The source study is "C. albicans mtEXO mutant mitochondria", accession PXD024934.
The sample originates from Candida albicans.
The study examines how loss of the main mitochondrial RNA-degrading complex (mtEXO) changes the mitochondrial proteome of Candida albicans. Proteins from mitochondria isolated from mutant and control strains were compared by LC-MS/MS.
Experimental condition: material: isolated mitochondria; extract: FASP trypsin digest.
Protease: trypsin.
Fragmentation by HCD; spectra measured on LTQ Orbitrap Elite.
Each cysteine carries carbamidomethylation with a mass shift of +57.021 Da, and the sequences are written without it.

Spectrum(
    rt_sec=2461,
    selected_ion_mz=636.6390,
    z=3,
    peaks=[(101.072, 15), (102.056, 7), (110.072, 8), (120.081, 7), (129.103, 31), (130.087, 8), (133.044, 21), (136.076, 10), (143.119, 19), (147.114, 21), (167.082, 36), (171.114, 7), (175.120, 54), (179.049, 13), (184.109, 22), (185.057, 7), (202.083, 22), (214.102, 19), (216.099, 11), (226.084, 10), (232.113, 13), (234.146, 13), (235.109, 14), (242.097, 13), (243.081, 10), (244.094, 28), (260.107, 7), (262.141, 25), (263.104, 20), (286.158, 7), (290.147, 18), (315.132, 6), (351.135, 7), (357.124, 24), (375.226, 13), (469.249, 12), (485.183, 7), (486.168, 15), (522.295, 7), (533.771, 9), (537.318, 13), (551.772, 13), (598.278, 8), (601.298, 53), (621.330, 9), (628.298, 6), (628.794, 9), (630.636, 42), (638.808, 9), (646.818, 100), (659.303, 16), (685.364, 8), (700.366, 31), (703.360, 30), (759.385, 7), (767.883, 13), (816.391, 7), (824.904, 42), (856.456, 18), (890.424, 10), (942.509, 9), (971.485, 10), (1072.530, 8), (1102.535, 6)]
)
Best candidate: QMNELPEEERDAYKR
Match confidence: 99%
Monoisotopic mass: 1906.8843 Da
Share of listed intensity explained: 47%
Taxon: Candida albicans
Residues whose order the peaks leave open: P6-E7, E9-D11, A12-K14
Labelled peaks:
ion	m/z
y10++	646.818
y1	175.120
parent-H2O+++	630.636
y13++	824.904
y11++	703.360
int NE	244.094
b3-NH3	357.124
b4-NH3	486.168
a1	101.072
int AY	235.109
y4	537.318
y12++	767.883
b2-H2O	242.097
a2	232.113
y7++	469.249
int NE-CO	216.099
int NE-H2O	226.084
imm Y	136.076
b2-NH3	243.081
y14++	890.424
y8++	533.771
b4-H2O	485.183
imm E	102.056
b2	260.107
y13-NH3++	816.391
Another precursor seems to contribute: SNTDGVVPVDDR (2+, m/z 637.31): b2 202.083, y2 290.147, y5 601.298, y6 700.366, y8 856.456, y9 971.485, y10 1072.530